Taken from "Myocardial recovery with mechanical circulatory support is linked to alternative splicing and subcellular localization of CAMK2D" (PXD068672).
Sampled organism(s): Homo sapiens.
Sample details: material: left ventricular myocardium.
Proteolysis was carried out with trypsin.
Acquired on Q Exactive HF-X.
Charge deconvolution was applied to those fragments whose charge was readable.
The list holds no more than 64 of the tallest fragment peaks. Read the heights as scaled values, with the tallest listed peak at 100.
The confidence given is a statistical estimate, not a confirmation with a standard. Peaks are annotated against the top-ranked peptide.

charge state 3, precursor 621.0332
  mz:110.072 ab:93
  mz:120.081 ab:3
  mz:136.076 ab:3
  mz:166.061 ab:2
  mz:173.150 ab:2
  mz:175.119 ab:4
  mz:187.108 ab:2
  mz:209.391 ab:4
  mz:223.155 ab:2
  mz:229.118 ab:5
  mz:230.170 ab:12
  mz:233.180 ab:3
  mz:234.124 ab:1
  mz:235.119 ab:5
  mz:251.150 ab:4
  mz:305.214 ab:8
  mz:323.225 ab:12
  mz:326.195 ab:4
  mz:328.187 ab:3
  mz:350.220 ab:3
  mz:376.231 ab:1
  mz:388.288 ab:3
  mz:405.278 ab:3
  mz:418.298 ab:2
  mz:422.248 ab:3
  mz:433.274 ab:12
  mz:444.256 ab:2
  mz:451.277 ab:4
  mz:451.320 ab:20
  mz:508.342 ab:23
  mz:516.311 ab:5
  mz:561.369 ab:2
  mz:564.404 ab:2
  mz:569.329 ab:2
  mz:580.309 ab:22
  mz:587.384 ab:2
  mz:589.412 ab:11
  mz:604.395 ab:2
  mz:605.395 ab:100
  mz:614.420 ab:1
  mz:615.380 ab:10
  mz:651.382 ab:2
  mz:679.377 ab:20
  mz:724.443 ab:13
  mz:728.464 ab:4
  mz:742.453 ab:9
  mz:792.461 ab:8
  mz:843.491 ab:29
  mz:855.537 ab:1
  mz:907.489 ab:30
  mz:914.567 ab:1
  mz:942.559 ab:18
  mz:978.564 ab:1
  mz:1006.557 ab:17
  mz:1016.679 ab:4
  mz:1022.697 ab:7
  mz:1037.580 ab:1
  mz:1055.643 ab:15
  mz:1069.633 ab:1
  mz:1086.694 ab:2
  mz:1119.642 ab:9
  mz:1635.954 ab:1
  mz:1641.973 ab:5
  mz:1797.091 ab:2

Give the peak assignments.
- 451.32: y1
- 508.34: y2
- 605.40: y3
- 742.45: y4
- 855.54: y5
- 1069.63: y7
- 433.27: b1
- 580.31: b2
- 679.38: b3
- 792.46: b4
- 907.49: b5
- 1006.56: b6
- 1119.64: b7
- 587.38: y3-H2O
- 724.44: y4-H2O
- 516.31: b2-CH4SO
- 615.38: b3-CH4SO
- 728.46: b4-CH4SO
- 843.49: b5-CH4SO
- 942.56: b6-CH4SO
- 1055.64: b7-CH4SO
- 405.28: a1
- 651.38: a3
- 978.56: a6
- 223.16: internal-LH-CO
- 229.12: internal-ID
- 235.12: internal-HP
- 251.15: internal-LH
- 328.19: internal-VID
- 350.22: internal-VLH
- 110.07: immonium H
- 305.21: whole tag

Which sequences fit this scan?
[TMTpro]-QM[Oxidation]VIDVLHPGK[TMTpro], 99%

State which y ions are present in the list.
y1, y2, y3, y4, y5 and y7.